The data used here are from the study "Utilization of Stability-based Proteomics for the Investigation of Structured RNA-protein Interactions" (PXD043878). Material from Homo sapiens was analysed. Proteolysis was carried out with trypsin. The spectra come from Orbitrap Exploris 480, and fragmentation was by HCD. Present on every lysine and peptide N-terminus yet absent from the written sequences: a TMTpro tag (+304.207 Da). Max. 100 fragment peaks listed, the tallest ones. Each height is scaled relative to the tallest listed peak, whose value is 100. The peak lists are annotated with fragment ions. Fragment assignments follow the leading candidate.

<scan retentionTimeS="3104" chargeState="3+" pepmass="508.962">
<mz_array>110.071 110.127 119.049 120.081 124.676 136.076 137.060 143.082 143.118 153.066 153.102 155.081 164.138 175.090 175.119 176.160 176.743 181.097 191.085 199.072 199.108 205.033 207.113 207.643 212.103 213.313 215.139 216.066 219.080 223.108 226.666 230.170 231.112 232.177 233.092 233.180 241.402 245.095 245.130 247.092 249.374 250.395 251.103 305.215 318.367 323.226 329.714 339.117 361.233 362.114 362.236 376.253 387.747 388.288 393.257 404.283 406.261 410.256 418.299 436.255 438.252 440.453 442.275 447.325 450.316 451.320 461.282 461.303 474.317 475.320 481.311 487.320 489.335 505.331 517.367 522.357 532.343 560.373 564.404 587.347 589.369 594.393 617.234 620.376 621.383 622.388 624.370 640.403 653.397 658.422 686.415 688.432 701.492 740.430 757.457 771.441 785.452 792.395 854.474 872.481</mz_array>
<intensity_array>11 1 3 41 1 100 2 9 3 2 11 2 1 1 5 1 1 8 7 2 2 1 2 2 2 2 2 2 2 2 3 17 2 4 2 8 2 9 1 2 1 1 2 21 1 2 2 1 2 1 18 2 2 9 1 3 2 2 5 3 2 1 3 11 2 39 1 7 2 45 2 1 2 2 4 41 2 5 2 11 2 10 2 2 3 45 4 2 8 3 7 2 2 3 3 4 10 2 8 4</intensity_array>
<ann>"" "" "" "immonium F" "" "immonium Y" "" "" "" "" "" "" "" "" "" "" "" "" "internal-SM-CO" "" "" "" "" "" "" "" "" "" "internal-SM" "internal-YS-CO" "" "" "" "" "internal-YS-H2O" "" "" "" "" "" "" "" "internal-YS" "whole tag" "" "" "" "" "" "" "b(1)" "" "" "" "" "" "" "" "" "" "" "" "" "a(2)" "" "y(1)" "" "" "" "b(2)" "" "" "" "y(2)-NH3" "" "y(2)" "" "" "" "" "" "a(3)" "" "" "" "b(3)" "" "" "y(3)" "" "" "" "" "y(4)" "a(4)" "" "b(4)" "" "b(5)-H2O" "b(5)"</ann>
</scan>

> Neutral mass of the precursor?
Mass (neutral) 1523.864 Da, computed as (m/z − 1.00728) × 3.

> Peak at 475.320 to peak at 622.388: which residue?
The gap is 147.068, which matches phenylalanine (F), residue mass 147.068.

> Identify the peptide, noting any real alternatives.
GLFYSMAK (confident)